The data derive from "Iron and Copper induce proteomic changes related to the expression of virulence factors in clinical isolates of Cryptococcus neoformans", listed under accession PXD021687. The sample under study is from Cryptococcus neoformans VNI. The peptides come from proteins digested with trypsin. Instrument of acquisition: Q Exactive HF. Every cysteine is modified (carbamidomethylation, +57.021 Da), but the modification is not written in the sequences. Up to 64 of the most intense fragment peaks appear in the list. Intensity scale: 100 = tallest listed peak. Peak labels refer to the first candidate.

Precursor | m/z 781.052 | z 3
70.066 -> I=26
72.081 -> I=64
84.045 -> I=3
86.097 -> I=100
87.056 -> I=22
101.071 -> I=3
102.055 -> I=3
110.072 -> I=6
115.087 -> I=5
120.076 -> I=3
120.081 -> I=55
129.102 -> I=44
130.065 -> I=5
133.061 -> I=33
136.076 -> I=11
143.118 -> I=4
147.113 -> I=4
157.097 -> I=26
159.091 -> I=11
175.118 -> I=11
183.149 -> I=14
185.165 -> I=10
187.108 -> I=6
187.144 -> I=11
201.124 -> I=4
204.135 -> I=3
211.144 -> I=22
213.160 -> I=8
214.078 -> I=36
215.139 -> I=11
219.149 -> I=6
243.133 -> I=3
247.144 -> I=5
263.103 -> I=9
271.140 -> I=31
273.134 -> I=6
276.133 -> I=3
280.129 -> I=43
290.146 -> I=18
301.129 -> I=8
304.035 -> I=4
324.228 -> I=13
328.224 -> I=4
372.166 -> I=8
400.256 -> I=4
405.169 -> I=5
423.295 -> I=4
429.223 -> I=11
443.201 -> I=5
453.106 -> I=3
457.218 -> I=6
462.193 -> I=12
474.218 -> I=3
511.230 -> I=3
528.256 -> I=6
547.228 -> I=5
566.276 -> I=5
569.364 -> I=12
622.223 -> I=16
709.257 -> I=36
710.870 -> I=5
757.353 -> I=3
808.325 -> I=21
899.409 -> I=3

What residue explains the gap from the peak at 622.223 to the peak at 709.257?
The residue matching the gap of 87.034 is serine (S), residue mass 87.032.

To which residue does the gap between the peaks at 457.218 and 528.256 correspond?
Observed difference: 71.038. Matching residue: alanine (A). Residue mass: 71.037.

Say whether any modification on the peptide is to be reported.
No modifications to list.

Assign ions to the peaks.
y1 +R (175.118), y2 +D (290.146), y3 +D (405.169), y4 +G (462.193), y5 +C (622.223), y6 +S (709.257), y7 +V (808.325), y10++ +PLI (566.276), b2 +GV (157.097), b3 +N (271.140), b4 +W (457.218), b5 +A (528.256), b8 +SFH (899.409), b13++ (710.870), b5-NH3 (511.230), a2 (129.102), a4 (429.223), LP-CO internal (183.149), IV-CO internal (185.165), VS internal (187.108), TL-CO internal (187.144), LP internal (211.144), IV internal (213.160), TL internal (215.139), NW-CO internal (273.134), NW internal (301.129), LPL internal (324.228), NWA internal (372.166), PLIV internal (423.295), ASFH internal (443.201), immonium P (70.066), immonium V (72.081), immonium L/I (86.097), immonium N (87.056), immonium H (110.072), immonium F (120.081), immonium W (159.091)

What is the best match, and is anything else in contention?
{"GVNWASFHPTLPLIVSCGDDR": 0.99}

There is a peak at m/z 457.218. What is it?
You are looking at b4 at m/z 457.218, which corresponds to the first 4 residues (GVNW), charge 1+.

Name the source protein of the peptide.
Coatomer subunit alpha (CNAG_03554, J9VR74), residues 214 to 234.